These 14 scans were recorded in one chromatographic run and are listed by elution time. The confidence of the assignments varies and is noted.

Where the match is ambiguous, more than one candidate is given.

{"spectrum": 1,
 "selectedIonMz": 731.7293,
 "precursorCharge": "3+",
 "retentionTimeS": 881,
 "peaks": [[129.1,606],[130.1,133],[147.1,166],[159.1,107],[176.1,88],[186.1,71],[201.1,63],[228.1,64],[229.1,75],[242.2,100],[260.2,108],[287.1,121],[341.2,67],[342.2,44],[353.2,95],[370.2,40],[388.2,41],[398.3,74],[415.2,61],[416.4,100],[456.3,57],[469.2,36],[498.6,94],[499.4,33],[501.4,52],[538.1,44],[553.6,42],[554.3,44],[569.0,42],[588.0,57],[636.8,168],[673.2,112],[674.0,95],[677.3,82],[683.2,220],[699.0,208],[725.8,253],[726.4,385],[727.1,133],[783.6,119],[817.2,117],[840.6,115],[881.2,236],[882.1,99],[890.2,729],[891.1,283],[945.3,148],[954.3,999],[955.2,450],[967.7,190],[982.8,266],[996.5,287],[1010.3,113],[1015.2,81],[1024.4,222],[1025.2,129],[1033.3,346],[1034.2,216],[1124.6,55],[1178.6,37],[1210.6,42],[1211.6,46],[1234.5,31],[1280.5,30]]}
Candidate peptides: no confident match

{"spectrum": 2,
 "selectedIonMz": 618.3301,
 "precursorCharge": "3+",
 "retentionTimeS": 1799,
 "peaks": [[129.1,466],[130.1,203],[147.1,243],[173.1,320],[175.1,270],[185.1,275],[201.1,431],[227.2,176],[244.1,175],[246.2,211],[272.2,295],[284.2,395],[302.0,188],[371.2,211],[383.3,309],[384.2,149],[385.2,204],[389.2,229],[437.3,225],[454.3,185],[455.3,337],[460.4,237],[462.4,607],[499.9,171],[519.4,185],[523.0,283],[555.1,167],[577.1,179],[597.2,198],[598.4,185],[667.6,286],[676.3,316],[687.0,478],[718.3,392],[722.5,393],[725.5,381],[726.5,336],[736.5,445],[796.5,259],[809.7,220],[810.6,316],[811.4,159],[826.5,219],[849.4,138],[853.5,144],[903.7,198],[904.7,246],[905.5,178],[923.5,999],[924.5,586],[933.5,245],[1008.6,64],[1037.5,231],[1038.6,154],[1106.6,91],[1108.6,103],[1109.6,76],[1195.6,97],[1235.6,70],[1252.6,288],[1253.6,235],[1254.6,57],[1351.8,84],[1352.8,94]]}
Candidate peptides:
1) ISTTVVGSANPTNEVHVK, 99%
Modifications: none
Formula: C79H133N23O28
Intensity explained: 48%
Taxon: Mus musculus
Peak labels: 923.5 y8, 462.4 y8 2+, 924.5 y8 isotope, 129.1 y1-H2O, 201.1 b2, 284.2 b3-H2O, 725.5 y6, 173.1 a2, 676.3 y13 2+, 383.3 y3, 1252.6 y12, 667.6 y13-H2O 2+, 147.1 y1, 1253.6 y12 isotope, 1037.5 y9, 826.5 y7, 246.2 y2, 385.2 b4-H2O, 302.0 b3, 519.4 y9 2+, 555.1 y10 2+, 1038.6 y9 isotope, 1108.6 y10, 1195.6 y11, 1351.8 y13, 1109.6 y10 isotope, 1235.6 y12-NH3

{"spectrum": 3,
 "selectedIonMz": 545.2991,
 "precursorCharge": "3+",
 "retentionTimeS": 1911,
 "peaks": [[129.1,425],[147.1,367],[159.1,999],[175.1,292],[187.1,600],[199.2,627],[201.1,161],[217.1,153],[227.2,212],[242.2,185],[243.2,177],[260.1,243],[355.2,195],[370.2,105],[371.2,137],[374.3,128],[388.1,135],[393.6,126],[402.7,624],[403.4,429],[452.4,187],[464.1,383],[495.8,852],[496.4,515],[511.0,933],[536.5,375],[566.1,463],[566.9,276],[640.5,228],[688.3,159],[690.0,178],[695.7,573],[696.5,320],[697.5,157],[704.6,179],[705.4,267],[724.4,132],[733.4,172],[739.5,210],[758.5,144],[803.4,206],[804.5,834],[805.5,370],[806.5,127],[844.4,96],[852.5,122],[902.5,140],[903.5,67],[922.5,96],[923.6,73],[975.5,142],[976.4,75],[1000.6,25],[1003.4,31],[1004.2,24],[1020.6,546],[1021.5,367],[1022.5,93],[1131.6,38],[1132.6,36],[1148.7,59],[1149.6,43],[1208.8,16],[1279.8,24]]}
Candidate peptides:
1) LLQMQPAQHGEIIR, 98%
Modifications: none
Formula: C71H120N22O20S
Intensity explained: 25%
Taxon: Mus musculus
Peak labels: 511.0 y9 2+, 199.2 a2, 1020.6 y9, 1021.5 y9 isotope, 175.1 y1, 640.5 y11 2+, 227.2 b2, 355.2 b3, 704.6 y12 2+, 201.1 y3 2+, 724.4 y6, 852.5 y7, 1148.7 y10, 1149.6 y10 isotope, 1131.6 y10-NH3, 1003.4 y9-NH3, 1004.2 y9-NH3 isotope, 1279.8 y11

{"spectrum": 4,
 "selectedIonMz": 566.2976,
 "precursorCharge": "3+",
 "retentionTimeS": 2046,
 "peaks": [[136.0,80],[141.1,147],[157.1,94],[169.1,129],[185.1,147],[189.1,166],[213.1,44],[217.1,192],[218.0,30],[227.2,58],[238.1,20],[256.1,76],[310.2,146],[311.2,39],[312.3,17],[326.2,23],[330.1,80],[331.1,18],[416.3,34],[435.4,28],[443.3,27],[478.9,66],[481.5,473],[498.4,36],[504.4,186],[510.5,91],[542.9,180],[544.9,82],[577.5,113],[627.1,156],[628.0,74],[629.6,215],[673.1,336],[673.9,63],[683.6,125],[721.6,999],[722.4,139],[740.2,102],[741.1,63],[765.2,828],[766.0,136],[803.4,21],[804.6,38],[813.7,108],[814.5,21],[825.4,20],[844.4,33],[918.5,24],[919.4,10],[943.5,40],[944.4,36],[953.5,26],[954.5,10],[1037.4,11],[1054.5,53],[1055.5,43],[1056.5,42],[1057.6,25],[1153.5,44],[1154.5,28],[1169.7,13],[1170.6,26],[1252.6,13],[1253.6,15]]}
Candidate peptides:
1) APSPSGLMSPSRLPGSR, 95%
Modifications: none
Formula: C71H121N23O23S
Intensity explained: 60%
Taxon: Mus musculus
Peak labels: 721.6 y14 2+, 765.2 y15 2+, 481.5 y14 3+, 673.1 y13 2+, 629.6 y12 2+, 504.4 y15-H2O 3+, 542.9 y16 3+, 141.1 a2, 169.1 b2, 813.7 y16 2+, 157.1 y1-H2O, 510.5 y15 3+, 256.1 b3, 478.9 y9 2+, 804.6 y16-H2O 2+, 416.3 y4, 435.4 y8 2+

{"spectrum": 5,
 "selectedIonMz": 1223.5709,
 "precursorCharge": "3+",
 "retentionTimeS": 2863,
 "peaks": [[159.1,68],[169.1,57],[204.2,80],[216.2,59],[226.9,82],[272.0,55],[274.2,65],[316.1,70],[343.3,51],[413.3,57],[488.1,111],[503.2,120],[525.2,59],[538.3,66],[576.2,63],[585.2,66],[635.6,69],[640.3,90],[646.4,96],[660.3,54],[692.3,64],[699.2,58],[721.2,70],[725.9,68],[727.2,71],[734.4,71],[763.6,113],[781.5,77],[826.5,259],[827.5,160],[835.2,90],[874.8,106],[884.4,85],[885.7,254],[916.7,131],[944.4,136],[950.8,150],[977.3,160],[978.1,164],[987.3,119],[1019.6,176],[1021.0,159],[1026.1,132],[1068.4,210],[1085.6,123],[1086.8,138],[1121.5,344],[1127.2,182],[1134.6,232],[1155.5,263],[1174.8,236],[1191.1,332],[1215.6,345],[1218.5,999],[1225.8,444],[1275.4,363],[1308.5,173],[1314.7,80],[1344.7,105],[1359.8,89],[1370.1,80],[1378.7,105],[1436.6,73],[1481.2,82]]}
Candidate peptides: no reliable match

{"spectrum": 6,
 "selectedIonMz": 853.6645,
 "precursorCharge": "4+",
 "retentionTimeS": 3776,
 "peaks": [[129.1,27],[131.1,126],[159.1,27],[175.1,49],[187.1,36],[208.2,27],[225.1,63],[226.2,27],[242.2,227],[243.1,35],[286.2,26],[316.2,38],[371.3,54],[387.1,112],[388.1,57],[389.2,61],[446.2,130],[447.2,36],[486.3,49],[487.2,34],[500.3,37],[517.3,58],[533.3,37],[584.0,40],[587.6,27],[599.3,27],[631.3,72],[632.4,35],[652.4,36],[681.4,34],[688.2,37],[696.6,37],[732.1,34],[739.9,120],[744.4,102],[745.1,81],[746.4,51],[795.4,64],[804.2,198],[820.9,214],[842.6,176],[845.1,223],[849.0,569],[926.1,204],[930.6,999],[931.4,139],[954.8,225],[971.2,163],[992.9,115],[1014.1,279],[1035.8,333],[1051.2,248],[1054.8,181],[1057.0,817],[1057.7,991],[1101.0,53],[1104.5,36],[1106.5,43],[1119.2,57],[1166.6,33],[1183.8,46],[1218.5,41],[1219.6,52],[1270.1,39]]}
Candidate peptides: not identified

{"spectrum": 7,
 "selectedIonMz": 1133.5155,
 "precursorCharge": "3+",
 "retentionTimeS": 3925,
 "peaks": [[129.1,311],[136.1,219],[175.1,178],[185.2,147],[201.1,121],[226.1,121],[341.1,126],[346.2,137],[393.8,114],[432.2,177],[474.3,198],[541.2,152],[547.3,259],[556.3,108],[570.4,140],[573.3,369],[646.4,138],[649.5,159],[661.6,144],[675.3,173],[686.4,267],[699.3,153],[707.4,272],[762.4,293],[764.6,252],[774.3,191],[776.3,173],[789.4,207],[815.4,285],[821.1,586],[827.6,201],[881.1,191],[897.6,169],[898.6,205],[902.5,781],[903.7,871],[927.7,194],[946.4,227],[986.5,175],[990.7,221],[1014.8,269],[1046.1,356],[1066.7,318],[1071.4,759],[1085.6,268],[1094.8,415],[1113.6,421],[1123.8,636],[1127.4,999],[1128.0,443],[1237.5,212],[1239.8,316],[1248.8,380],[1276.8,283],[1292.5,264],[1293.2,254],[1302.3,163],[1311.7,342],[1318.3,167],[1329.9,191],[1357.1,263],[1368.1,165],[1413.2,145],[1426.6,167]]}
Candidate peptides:
1) STKDDGATGPRPSGTVSCPICMDGYSEIVQNGR, 90%
Modifications: none
Formula: C138H224N42O52S3
Intensity explained: 33%
Taxon: Mus musculus
Peak labels: 1127.4 precursor-H2O 3+, 902.5 y8, 1248.8 b25 2+, 573.3 y5, 815.4 y7 or b9-H2O, 686.4 y6, 1292.5 b26 2+, 1357.1 b27 2+, 547.3 b5, 764.6 b16 2+, 136.1 immonium Y, 1237.5 y11, 474.3 y4, 175.1 y1, 432.2 b4, 776.3 b8, 675.3 b7, 1426.6 y28 2+, 346.2 y3, 556.3 y5-NH3

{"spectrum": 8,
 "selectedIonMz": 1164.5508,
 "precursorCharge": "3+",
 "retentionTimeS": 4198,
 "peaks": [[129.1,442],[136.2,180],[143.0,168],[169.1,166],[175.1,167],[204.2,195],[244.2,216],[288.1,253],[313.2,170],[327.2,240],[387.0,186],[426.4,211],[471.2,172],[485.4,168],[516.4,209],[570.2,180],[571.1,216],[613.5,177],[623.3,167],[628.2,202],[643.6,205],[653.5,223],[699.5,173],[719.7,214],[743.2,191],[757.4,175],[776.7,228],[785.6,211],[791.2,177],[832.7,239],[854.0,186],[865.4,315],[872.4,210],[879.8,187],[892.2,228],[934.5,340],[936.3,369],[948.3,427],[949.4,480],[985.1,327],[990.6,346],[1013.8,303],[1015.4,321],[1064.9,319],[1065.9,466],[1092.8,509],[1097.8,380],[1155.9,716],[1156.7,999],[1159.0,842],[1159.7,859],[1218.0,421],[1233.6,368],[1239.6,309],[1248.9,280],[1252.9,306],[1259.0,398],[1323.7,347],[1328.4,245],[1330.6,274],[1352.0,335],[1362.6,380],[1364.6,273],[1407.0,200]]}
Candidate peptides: unassigned

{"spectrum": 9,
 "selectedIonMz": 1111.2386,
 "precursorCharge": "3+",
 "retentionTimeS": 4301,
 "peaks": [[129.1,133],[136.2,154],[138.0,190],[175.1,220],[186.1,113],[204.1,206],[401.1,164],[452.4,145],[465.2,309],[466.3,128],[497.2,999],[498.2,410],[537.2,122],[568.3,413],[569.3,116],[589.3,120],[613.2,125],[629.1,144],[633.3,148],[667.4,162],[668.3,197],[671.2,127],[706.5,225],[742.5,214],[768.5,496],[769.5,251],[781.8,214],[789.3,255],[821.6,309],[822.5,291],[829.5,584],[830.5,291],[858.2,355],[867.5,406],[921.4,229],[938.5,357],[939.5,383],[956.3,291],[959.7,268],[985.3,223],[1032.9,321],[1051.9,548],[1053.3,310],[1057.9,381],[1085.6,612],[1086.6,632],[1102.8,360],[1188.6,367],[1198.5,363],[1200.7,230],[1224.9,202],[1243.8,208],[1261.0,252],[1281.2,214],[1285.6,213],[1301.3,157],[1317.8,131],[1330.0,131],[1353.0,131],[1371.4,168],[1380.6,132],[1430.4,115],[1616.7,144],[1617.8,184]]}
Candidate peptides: no peptide assigned

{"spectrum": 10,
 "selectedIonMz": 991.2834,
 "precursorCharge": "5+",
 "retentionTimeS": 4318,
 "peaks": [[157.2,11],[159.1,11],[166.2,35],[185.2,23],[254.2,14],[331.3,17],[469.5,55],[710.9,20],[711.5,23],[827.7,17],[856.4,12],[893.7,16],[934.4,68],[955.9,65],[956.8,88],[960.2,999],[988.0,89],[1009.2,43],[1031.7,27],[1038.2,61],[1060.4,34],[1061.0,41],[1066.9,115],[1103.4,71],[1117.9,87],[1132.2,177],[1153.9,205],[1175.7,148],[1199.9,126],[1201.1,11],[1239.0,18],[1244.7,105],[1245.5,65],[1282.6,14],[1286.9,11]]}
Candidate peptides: no peptide assigned

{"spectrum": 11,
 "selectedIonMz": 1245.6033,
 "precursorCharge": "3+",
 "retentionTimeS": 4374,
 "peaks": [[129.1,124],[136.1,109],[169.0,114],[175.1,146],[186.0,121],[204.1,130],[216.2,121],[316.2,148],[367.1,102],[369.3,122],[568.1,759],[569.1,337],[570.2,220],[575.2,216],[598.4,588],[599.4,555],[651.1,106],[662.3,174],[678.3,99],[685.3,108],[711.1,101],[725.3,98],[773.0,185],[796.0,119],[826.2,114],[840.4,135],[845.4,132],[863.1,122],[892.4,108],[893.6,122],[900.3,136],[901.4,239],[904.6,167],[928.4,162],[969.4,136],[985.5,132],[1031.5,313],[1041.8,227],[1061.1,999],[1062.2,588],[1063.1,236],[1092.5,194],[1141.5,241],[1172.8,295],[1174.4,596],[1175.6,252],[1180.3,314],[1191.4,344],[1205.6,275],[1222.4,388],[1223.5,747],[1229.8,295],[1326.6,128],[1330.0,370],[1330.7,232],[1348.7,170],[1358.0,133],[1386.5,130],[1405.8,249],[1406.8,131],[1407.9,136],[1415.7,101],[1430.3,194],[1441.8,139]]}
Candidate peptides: unidentified

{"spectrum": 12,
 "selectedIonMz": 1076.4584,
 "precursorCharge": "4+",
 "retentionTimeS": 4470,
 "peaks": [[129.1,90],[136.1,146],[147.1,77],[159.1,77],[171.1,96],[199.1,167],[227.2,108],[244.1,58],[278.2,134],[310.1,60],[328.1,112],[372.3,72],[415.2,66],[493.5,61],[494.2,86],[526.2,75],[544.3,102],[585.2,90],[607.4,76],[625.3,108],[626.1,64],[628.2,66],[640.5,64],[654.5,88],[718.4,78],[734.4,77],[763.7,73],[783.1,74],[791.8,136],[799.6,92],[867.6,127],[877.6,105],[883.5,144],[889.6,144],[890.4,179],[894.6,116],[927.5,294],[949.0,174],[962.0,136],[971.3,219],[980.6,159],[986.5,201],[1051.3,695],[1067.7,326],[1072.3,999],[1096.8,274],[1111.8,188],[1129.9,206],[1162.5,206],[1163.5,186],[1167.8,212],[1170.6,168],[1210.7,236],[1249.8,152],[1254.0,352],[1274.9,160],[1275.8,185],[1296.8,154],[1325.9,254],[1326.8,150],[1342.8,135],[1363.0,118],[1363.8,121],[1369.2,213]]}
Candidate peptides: unknown

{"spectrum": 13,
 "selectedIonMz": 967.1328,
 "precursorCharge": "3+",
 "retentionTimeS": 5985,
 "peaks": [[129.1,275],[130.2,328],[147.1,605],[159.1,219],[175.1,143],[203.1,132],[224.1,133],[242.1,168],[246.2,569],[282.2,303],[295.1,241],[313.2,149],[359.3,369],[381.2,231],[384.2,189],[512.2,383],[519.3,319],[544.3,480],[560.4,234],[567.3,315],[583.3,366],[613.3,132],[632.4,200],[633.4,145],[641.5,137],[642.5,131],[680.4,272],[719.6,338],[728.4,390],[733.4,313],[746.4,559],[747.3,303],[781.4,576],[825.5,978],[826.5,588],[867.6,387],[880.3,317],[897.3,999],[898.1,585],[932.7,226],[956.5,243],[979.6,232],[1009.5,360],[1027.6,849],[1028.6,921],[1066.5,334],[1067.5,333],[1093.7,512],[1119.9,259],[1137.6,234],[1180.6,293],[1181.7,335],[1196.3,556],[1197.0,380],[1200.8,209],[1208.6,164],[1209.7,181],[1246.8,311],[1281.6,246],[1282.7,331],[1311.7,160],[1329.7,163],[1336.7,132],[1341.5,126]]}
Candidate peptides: unassigned

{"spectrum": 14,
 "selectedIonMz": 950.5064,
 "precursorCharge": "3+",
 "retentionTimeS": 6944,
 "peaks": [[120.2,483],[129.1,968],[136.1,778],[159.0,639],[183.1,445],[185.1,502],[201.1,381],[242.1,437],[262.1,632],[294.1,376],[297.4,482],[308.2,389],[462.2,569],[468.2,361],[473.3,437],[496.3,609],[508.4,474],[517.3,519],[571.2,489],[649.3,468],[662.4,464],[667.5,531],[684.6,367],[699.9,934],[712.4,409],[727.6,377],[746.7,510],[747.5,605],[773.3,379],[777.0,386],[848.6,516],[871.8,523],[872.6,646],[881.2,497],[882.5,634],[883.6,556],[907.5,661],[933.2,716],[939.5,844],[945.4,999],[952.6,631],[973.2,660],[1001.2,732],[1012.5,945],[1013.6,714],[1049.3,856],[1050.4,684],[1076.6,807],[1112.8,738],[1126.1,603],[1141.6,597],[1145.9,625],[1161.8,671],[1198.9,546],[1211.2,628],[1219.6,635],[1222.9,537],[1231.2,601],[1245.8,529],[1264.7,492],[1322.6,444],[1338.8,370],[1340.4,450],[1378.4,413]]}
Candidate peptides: no peptide assigned

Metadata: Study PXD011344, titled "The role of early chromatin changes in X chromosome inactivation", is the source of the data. The sample was taken from Mus musculus. Recorded for this sample: strain: TX1072 female embryonic stem cell line or derived clone; material: embryonic stem cell nuclear extract; extract: anti-FLAG immunoprecipitation, on-bead digest. The proteins underwent trypsin digestion. Mass spectrometer Orbitrap Fusion, fragmentation HCD. The fragment scans are low resolution (about ±0.5 m/z).